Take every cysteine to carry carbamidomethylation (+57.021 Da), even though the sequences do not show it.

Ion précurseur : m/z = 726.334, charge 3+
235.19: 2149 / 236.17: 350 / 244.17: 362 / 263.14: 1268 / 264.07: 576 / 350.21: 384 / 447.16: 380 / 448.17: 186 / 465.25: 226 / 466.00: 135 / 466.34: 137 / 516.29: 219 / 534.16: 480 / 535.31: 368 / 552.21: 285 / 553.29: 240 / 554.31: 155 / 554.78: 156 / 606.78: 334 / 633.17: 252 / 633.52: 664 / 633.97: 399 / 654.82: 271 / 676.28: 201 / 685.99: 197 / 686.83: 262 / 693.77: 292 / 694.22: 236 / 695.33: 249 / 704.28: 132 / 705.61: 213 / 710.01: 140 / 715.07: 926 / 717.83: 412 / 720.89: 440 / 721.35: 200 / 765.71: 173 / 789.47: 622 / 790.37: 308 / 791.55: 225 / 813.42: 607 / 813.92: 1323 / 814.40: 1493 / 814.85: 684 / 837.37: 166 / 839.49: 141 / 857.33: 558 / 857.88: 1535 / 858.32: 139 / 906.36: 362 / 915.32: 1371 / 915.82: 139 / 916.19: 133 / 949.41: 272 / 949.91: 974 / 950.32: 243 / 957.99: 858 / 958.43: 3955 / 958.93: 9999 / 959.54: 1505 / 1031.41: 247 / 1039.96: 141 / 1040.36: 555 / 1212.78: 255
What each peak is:
244.17 y2
789.47 y7
813.42 y15++
957.99 y18++
263.14 b2
350.21 b3
465.25 b4
552.21 b5
447.16 b4-H2O
534.16 b5-H2O
915.32 b9-NH3
235.19 a2
790.37 y7 iso1
Sequence: VYSDSPPGEHGFDPMGFIPK
Conf.: 90%
Lower-ranked matches: n/a
Molecular formula: C100H141N23O30S | Monoisotopic mass: 2175.9935 Da | Matched intensity: 22% | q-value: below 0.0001 | Protein: Uncharacterized protein (AB1Y20_013864, A0AB34IE70) | Position in protein: 152-171 | Species: Prymnesium parvum | Measured neutral mass: 2175.980 Da | Residues whose order the peaks leave open: V1-Y2, P6-D13, P14-I18, P19-K20

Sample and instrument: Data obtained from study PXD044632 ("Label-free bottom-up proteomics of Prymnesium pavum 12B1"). The material is from Prymnesium parvum. Recorded for this sample: strain: 12B1; material: lyophilized cell pellet; extract: tryptic peptides (urea/SDS lysate). The proteins underwent trypsin digestion. Acquisition: CID on Orbitrap Fusion. Expect fragment mass errors of up to 0.5 m/z.